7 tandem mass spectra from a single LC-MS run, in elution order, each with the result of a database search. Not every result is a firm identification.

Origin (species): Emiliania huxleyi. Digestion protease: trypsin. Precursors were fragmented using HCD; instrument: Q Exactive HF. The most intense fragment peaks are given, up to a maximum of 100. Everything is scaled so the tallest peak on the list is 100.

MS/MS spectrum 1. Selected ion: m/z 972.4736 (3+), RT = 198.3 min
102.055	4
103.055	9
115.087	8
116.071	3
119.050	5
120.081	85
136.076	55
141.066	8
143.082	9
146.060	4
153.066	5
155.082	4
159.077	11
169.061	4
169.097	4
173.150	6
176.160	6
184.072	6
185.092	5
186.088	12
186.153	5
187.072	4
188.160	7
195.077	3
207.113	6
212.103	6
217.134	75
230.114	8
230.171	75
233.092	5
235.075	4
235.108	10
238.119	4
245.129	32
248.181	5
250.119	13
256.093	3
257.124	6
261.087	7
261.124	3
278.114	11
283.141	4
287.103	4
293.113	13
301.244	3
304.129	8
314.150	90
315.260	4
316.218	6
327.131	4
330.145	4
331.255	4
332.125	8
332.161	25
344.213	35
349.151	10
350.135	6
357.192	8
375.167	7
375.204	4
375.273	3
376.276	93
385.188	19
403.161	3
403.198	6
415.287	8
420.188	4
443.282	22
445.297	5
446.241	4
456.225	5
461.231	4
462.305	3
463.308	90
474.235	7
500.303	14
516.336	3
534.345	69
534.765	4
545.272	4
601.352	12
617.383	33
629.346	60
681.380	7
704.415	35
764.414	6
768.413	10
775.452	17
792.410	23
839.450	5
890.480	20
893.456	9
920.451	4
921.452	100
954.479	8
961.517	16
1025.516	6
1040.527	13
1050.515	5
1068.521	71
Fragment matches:
ion	m/z
y1 +K(tmt)	376.276
y2 +S	463.308
y3 +A	534.345
y4 +M(ox)	681.380
y5 +S	768.413
y6 +A	839.450
y7 +D	954.479
y8 +A	1025.516
b1 +(tmt)-N	344.213
b2 +V	443.282
b3 +G	500.303
b4 +E	629.346
b5 +Y	792.410
b6 +E	921.452
b7 +F	1068.521
y2-H2O	445.297
y3-H2O	516.336
y4-CH4SO	617.383
y5-CH4SO	704.415
y6-CH4SO	775.452
y7-CH4SO	890.480
y8-CH4SO	961.517
b7-H2O	1050.515
a1	316.218
a2	415.287
a4	601.352
a5	764.414
a6	893.456
a7	1040.527
int(AA-CO)	115.087
int(SA-H2O)	141.066
int(AA)	143.082
int(SA)	159.077
int(GE-H2O)	169.061
int(AN)	186.088
int(GE)	187.072
int(FS-CO)	207.113
int(SAA-H2O)	212.103
int(FP-CO)	217.134
int(SAA)	230.114
int(SM(ox))	235.075
int(FS)	235.108
int(FP)	245.129
int(NY-CO)	250.119
int(AAN)	257.124
int(NY)	278.114
int(EY)	293.113
int(PFS-H2O)	314.150
int(GEY-H2O)	332.125
int(PFS)	332.161
int(ANY)	349.151
int(GEY)	350.135
int(PFSA)	403.198
int(AANY)	420.188
int(PFSAA)	474.235
int(PFSAAA)	545.272
immonium E	102.055
immonium F	120.081
immonium Y	136.076
tag ion	230.171
Leading candidate: (tmt)-NVGEYEFPFSAAANYADASM(ox)ASK(tmt) at M+1
Probability: 99%
Lower-ranked matches: none in contention
Intensity explained: 87%; Backbone bonds with an ion: 15 of 22; Order not shown by the fragments: P8-Y15

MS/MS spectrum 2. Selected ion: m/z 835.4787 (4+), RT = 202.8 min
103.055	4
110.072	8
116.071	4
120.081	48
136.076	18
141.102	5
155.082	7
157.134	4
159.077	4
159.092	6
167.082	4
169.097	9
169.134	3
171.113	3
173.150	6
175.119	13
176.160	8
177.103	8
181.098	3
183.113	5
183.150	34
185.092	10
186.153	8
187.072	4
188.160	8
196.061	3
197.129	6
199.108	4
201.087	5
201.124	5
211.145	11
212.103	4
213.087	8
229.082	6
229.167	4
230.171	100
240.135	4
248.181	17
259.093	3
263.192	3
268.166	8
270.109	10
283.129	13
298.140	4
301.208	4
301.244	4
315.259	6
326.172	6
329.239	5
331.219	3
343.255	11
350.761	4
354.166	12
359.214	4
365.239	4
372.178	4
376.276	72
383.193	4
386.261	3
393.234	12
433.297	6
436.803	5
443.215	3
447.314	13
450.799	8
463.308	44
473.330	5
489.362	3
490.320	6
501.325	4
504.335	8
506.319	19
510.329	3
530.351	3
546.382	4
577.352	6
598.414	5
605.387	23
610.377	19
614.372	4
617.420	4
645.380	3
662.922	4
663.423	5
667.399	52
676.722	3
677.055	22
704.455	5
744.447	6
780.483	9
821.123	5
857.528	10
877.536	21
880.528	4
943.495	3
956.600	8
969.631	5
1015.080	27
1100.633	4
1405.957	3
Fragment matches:
ion	m/z
y1 +K(tmt)	376.276
y2 +S	463.308
y3 +F	610.377
y4 +G	667.399
y5 +L	780.483
y6 +P	877.536
b1 +(tmt)-L	343.255
b2++ +K(tmt)	350.761
b4++ +AE	450.799
b5++ +T	501.325
b12++	880.528
b15++ +PGD	1015.080
b15+++	677.055
b19+++	821.123
b8-NH3++	662.922
a1	315.259
int(PLG)	268.166
int(PGD)	270.109
int(DPL)	326.172
int(PGDL)	383.193
immonium F	120.081
immonium Y	136.076
tag ion	230.171
b8-NH3++ M+1	663.423
Leading candidate: (tmt)-LK(tmt)AETALRPGYTPGDLGFDPLGFSK(tmt) at M+1
Probability: 99%
Lower-ranked matches: none in contention
Intensity explained: 51%; Backbone bonds with an ion: 12 of 24; Order not shown by the fragments: A3-E4, A6-T12, P13-D15, L16-D19

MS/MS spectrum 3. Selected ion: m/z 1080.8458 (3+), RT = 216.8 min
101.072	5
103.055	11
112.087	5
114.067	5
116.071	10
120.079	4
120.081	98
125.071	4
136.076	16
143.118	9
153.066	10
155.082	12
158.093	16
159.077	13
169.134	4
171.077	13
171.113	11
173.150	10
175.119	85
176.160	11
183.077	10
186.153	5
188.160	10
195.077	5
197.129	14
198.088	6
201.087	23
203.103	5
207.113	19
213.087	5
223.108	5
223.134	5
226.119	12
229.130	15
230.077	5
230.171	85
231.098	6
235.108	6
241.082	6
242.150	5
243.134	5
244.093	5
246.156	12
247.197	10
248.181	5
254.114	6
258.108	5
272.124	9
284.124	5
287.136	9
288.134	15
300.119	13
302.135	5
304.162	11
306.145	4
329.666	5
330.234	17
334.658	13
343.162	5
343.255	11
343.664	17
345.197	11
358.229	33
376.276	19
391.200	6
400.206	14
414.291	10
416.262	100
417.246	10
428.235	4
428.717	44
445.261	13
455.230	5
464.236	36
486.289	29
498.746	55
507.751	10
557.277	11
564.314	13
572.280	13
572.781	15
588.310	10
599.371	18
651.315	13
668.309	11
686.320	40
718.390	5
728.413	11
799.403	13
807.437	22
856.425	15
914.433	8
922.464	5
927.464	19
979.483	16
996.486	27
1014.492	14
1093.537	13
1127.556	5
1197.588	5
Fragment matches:
ion	m/z
y1 +R	175.119
y2 +E	304.162
y3 +L	417.246
y4 +F	564.314
y7 +GSV	807.437
y8 +D	922.464
y9 +G	979.483
y11 +AF	1197.588
b1 +(tmt)-D	345.197
y1-NH3	158.093
y2-NH3	287.136
b2-CH4SO	428.235
b3-CH4SO	557.277
b4-CH4SO	686.320
b5-CH4SO	799.403
b6-CH4SO	856.425
b7-CH4SO	927.464
b8-CH4SO	1014.492
a2	464.236
int(GDG)	230.077
int(LGA)	242.150
int(AEA-H2O)	254.114
int(AEA)	272.124
int(TEA-H2O)	284.124
int(ASF-H2O)	288.134
int(TEA)	302.135
int(ASF)	306.145
int(AEAA)	343.162
int(GSVF)	391.200
immonium R-NH3	112.087
immonium F	120.081
tag ion	230.171
Leading candidate: (tmt)-DM(ox)EELGASFASASTEAEAAFGDGSVFLER at M+1
Probability: 80%
Lower-ranked matches: something unlisted (prob. 20%)

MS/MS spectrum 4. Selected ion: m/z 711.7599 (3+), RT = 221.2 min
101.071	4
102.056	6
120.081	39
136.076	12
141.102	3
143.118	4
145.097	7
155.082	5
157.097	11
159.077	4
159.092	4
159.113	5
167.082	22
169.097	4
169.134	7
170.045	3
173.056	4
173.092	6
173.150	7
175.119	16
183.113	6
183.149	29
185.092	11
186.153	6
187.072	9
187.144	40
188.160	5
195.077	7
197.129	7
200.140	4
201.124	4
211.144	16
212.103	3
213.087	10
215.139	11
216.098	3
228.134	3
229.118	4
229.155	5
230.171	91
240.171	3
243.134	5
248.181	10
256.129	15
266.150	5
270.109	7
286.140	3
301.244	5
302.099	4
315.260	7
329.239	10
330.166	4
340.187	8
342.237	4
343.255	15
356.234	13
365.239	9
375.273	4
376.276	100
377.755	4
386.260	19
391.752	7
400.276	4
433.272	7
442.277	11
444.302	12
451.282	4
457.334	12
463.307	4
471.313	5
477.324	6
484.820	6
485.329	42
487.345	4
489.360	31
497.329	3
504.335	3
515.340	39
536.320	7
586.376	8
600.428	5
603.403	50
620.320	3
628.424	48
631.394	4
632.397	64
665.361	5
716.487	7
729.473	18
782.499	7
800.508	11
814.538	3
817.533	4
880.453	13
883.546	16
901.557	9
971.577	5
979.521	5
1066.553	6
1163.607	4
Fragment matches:
ion	m/z
y1 +K(tmt)	376.276
y2 +L	489.360
y3 +N	603.403
y4 +I	716.487
y5 +T	817.533
b1 +(tmt)-L	343.255
b2 +T	444.302
b3 +A	515.340
b4 +L	628.424
b5 +T	729.473
b6 +A	800.508
b7 +T	901.557
y3-NH3	586.376
b3-H2O	497.329
b6-H2O	782.499
b7-H2O	883.546
a1	315.260
a3	487.345
a4	600.428
int(LDG)	286.140
int(DGE)	302.099
int(TLD)	330.166
immonium E	102.056
tag ion	230.171
Leading candidate: (tmt)-LTALTATLDGETINLK(tmt) at M+1
Probability: 99%
Lower-ranked matches: none in contention
Intensity explained: 42%; Backbone bonds with an ion: 12 of 15; Order not shown by the fragments: L8-E11

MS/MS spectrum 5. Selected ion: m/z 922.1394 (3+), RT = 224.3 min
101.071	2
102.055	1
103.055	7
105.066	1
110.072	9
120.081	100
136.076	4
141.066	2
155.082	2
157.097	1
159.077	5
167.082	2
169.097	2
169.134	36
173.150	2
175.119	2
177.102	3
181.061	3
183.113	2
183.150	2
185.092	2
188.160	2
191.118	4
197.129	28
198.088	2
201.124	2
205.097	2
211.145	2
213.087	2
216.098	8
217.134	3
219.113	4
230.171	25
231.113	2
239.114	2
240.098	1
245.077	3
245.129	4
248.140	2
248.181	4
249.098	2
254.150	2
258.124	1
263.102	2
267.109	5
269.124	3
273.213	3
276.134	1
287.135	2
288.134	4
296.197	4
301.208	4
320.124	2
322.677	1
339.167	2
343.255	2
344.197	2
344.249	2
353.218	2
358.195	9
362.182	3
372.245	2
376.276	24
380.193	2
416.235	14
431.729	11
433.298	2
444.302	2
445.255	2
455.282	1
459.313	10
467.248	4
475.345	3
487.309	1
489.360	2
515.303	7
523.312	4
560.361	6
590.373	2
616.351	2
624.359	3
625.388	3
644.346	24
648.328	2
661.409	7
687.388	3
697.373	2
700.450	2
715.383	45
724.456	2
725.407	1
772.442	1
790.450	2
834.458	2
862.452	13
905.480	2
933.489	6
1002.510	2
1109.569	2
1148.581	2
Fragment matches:
ion	m/z
y1 +K(tmt)	376.276
y2 +M(ox)	523.312
y3 +T	624.359
y4 +T	725.407
b1 +(tmt)-A	301.208
b2 +D	416.235
b3 +V	515.303
b4 +E	644.346
b5 +A	715.383
b6 +F	862.452
b7 +A	933.489
b9 +SQ	1148.581
y2-CH4SO	459.313
y3-CH4SO	560.361
y4-CH4SO	661.409
y5-CH4SO	790.450
y6-CH4SO	905.480
y8-CH4SO	1109.569
b5-H2O	697.373
b8-H2O	1002.510
a1	273.213
a3	487.309
a4	616.351
a5	687.388
a6	834.458
int(AS-H2O)	141.066
int(VG)	157.097
int(AS)	159.077
int(PV-CO)	169.134
int(GF-CO)	177.102
int(AF-CO)	191.118
int(PV)	197.129
int(SQ-H2O)	198.088
int(GF)	205.097
int(SQ)	216.098
int(FP-CO)	217.134
int(AF)	219.113
int(DE)	245.077
int(FP)	245.129
int(QF-CO)	248.140
int(FD)	263.102
int(ASQ-H2O)	269.124
int(QF)	276.134
int(ASQ)	287.135
int(PVV)	296.197
int(GFD)	320.124
int(FPV)	344.197
int(PVVG)	353.218
immonium Q	101.071
immonium E	102.055
immonium F	120.081
tag ion	230.171
Leading candidate: (tmt)-ADVEAFASQFPVVGFDETTM(ox)K(tmt) at M+1
Probability: 99%
Lower-ranked matches: none in contention
Intensity explained: 77%; Backbone bonds with an ion: 12 of 20; Order not shown by the fragments: S8-Q9, F10-E17

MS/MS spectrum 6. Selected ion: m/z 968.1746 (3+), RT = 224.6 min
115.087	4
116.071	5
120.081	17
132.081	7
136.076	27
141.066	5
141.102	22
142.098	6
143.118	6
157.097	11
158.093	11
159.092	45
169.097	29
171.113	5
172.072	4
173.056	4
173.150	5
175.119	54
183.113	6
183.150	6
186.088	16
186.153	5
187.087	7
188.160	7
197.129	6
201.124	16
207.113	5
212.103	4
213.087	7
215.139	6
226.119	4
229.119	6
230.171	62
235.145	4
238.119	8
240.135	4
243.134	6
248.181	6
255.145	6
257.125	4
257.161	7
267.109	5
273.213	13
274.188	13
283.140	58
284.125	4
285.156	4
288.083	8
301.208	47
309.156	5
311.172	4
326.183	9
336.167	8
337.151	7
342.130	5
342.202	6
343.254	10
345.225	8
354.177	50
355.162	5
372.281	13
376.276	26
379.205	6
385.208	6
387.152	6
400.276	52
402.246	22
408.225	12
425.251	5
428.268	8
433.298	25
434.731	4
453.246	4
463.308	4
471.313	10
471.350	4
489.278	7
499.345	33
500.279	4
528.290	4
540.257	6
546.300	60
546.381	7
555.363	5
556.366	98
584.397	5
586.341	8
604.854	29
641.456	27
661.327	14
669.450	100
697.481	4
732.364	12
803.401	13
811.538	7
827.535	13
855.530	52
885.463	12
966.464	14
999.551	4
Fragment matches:
ion	m/z
y1 +R	175.119
y2 +V	274.188
y3 +A	345.225
y4 +G	402.246
y5 +S	489.278
y6 +G	546.300
y7 +D	661.327
y8 +A	732.364
y9 +A	803.401
y10 +Y	966.464
b1 +(tmt)-A	301.208
b2 +V	400.276
b3 +V	499.345
b4 +G	556.366
b5 +I	669.450
b6 +W	855.530
y1-NH3	158.093
y2-NH3	257.161
y6-H2O	528.290
a1	273.213
a2	372.281
a3	471.350
a5	641.456
a6	827.535
int(PA-CO)	141.102
int(GI-CO)	143.118
int(VG)	157.097
int(PA)	169.097
int(GI)	171.113
int(GD)	173.056
int(AN)	186.088
int(DI-CO)	201.124
int(IE-CO)	215.139
int(DI)	229.119
int(IE)	243.134
int(ANA)	257.125
int(PAN)	283.140
int(NAV)	285.156
int(GDD)	288.083
int(IEV)	342.202
int(PANA)	354.177
int(VGDD)	387.152
int(PANAV)	453.246
immonium Y	136.076
immonium W	159.092
tag ion	230.171
Leading candidate: (tmt)-AVVGIWPANAVGDDIEVYAADGSGAVR at M+1
Probability: 99%
Lower-ranked matches: none in contention
Intensity explained: 74%; Backbone bonds with an ion: 16 of 26; Order not shown by the fragments: P7-V17

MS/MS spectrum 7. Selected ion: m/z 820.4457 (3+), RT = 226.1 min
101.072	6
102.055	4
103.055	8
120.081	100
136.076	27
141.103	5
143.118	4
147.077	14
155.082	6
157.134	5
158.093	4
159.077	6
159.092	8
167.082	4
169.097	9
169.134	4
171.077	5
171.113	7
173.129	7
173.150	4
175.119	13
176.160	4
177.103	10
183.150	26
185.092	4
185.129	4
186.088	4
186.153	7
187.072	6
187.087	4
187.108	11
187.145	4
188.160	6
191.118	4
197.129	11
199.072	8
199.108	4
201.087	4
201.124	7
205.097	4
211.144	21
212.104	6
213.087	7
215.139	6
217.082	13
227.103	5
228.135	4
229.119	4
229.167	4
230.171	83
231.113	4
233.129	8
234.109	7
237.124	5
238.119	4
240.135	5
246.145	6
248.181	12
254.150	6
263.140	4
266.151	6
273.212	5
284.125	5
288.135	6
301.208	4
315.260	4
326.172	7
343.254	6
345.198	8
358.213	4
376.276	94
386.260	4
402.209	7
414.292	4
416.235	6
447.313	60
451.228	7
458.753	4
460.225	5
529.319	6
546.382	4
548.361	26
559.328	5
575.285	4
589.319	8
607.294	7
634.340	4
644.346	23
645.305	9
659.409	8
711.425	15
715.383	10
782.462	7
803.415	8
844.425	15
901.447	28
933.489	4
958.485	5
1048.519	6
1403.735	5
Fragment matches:
ion	m/z
y1 +K(tmt)	376.276
y2 +A	447.313
y3 +T	548.361
y4 +Y	711.425
y5 +A	782.462
b1 +(tmt)-D	345.198
b2 +A	416.235
b3 +L	529.319
b4 +D	644.346
b5 +A	715.383
b6 +E	844.425
b7 +G	901.447
b8 +F	1048.519
int(AL-CO)	157.134
int(DA-CO)	159.077
int(VS-H2O)	169.097
int(SI-CO)	173.129
int(GF-CO)	177.103
int(AL)	185.129
int(DA)	187.072
int(VS)	187.108
int(TD-H2O)	199.072
int(AE)	201.087
int(SI)	201.124
int(GF)	205.097
int(TD)	217.082
int(LD)	229.119
immonium E	102.055
immonium F	120.081
immonium Y	136.076
tag ion	230.171
Leading candidate: (tmt)-DALDAEGFTDVSILAYTAK(tmt) at M+1
Probability: 99%
Lower-ranked matches: none in contention
Intensity explained: 59%; Backbone bonds with an ion: 13 of 18; Order not shown by the fragments: T9-L14